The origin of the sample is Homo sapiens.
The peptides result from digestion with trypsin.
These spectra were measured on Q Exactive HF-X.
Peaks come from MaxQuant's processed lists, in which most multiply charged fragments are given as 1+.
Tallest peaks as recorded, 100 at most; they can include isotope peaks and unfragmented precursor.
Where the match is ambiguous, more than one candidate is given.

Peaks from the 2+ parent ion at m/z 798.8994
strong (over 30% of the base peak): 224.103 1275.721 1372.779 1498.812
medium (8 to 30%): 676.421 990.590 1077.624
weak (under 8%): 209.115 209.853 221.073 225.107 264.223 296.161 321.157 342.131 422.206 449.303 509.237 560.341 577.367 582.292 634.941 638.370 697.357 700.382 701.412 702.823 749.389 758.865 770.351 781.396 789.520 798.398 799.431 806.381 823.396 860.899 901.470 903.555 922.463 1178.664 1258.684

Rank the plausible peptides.
GS(ph)PPTSSNIVQGQIK(+4)
Match confidence: 0.99

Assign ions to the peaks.
- 224.10: b3-H3PO4
- 225.11: b3-H3PO4 M+1
- 264.22: y2
- 296.16: int(PPT)
- 321.16: b4-H3PO4
- 422.21: b5-H3PO4
- 449.30: y4
- 509.24: b6-H3PO4
- 560.34: y5-NH3
- 577.37: y5
- 638.37: y12^2
- 676.42: y6
- 789.52: y7
- 823.40: b9-H3PO4
- 903.56: y8
- 922.46: b10-H3PO4
- 990.59: y9
- 1077.62: y10
- 1178.66: y11
- 1258.68: y12-NH3
- 1275.72: y12
- 1372.78: y13

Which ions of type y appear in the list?
y2, y4, y5, y6, y7, y8, y9, y10, y11, y12 and y13.